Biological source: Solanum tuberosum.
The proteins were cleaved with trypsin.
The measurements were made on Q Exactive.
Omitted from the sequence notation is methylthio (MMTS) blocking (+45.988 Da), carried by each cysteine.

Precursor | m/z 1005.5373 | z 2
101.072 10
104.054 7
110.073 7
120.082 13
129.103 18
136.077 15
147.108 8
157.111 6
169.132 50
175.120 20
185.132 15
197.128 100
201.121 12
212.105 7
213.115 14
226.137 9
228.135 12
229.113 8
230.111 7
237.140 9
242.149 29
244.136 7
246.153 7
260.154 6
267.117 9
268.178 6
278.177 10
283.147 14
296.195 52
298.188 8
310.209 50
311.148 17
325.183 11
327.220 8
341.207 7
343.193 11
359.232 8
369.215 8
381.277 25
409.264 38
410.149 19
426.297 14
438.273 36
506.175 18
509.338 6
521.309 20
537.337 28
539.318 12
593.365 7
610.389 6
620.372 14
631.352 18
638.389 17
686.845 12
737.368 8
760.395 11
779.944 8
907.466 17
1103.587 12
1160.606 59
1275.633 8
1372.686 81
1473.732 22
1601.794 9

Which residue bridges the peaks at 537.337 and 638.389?
gap=101.052; residue=threonine (T); residue mass=101.048

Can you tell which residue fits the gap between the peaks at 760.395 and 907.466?
The spacing comes out at 147.071. That corresponds to phenylalanine (F), residue mass 147.068.

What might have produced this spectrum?
  VPVLQTPDGPVFESNAIAR, 99%

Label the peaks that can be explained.
101.07 -> Q immonium, 120.08 -> F immonium, 169.13 -> a2, 175.12 -> y1, 197.13 -> b2, 242.15 -> internal LQ, 246.15 -> y2, 296.20 -> b3, 438.27 -> internal PVLQ, 537.34 -> b5, 539.32 -> internal PVLQT, 610.39 -> a6, 620.37 -> b6-H2O, 631.35 -> y6, 638.39 -> b6, 686.85 -> y13++, 737.37 -> y14++, 760.40 -> y7, 907.47 -> y8, 1103.59 -> y10, 1160.61 -> y11, 1275.63 -> y12, 1372.69 -> y13, 1473.73 -> y14, 1601.79 -> y15

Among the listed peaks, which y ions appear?
y1, y2, y6, y7, y8, y10, y11, y12, y13, y14 and y15.